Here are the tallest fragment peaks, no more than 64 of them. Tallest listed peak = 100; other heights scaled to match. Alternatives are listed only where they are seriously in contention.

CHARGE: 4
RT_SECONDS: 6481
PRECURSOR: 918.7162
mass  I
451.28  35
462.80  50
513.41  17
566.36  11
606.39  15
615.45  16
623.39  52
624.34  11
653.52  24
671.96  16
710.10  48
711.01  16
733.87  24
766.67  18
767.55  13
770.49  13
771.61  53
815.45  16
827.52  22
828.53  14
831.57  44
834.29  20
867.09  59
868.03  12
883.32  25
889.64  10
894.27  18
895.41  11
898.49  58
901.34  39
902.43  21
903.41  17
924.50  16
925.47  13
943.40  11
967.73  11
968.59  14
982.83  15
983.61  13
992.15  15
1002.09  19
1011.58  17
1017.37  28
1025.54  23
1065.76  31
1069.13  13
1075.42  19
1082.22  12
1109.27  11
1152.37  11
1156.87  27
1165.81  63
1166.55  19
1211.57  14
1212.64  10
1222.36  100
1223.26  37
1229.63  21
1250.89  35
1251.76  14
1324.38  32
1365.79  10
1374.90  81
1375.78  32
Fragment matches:
451.28 → y1
566.36 → y2
623.39 → y3
770.49 → y4
827.52 → y5
924.50 → y6
462.80 → y6 2+
1025.54 → y7
513.41 → y7 2+
1229.63 → y9
615.45 → y9 2+
671.96 → y10 2+
653.52 → b9 2+
710.10 → b10 2+
831.57 → b12 2+
867.09 → b13 2+
992.15 → b15 2+
1065.76 → b16 2+
1109.27 → b17 2+
1165.81 → b18 2+
1222.36 → b19 2+
1250.89 → b20 2+
1324.38 → b21 2+
1374.90 → b22 2+
1211.57 → y9-H2O
1365.79 → b22-H2O 2+
624.34 → y3 13C
828.53 → y5 13C
1212.64 → y9-H2O 13C
Plausible peptides: {"[+304.2071]-GVFHGIENFINEASYM[+15.9949]SILGM[+15.9949]TPGFGDK[+304.2071]": 0.99}
Mods: a TMTpro tag on the N-terminus, oxidation on M16, oxidation on M21 and a TMTpro tag on K28; Calculated mass: 3670.8297 Da; Error: +1.6 ppm; Intensity explained: 56%; Bonds covered: 17 of 27; Organism: Homo sapiens; Observed mass: 3670.836 Da; Residues whose order the peaks leave open: G1-F9, N11-E12, S14-Y15

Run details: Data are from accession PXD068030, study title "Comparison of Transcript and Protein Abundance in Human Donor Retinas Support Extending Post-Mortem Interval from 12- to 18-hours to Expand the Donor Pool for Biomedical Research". The sample was sourced from Homo sapiens. Sample details: material: retina (macular punch inferior to fovea); mixed in multiplex: post-mortem interval 12 h and 18 h, 7 donors; fraction: high pH fraction 35% acetonitrile. The proteins had been digested by trypsin. Instrument and fragmentation method: Orbitrap Eclipse, CID. MS2 resolution: low (0.5 m/z tolerance).